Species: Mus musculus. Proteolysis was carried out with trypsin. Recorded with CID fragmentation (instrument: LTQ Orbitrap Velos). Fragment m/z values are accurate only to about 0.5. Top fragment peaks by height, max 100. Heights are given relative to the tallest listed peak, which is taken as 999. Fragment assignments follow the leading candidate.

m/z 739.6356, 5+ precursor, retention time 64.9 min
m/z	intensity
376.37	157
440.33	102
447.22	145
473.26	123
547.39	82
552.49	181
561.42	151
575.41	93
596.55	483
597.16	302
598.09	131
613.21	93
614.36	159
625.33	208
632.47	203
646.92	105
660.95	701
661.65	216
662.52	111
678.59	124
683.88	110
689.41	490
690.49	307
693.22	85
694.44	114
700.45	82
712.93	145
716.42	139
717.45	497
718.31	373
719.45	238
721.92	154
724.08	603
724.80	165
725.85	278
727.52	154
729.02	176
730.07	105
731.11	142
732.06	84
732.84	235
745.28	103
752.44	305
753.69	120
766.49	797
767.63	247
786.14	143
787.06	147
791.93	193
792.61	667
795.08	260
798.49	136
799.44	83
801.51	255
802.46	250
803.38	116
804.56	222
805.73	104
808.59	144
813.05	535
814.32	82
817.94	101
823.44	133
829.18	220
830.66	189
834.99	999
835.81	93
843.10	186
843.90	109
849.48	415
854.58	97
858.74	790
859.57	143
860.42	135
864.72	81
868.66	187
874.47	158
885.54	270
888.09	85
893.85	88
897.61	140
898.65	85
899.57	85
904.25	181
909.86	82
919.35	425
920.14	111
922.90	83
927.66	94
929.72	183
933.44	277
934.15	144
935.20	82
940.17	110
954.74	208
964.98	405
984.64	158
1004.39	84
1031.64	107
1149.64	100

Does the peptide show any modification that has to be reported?
Yes, modified as follows: a TMT 6/10/11-plex tag on the N-terminus, a TMT 6/10/11-plex tag on K22 and a TMT 6/10/11-plex tag on K31.

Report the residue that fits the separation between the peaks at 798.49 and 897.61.
Taking the difference yields 99.12, in agreement with valine (V), residue mass 99.07.

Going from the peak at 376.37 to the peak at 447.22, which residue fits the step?
The spacing of 70.85 matches alanine (A), whose residue mass is 71.04.

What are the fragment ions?
376.37,y1
447.22,y2
632.47,y4
689.41,y5
1149.64,y9
834.99,y21+++
727.52,b5
798.49,b6
897.61,b7
984.64,b8
597.16,b10++
660.95,b12++
801.51,b15++
929.72,b18++
964.98,b25+++
614.36,b4 or y4-H2O
792.61,b15-H2O++ or y19+++
849.48,b22+++ or b16-H2O++
858.74,b16++ or y22+++
919.35,b24+++ or y13++
799.44,b6 iso1
898.65,b7 iso1

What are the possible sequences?
1. [TMT6plex]-EALAIAVSHAGAPIANAATQTK[TMT6plex]PLHIGNAAK[TMT6plex] - 99%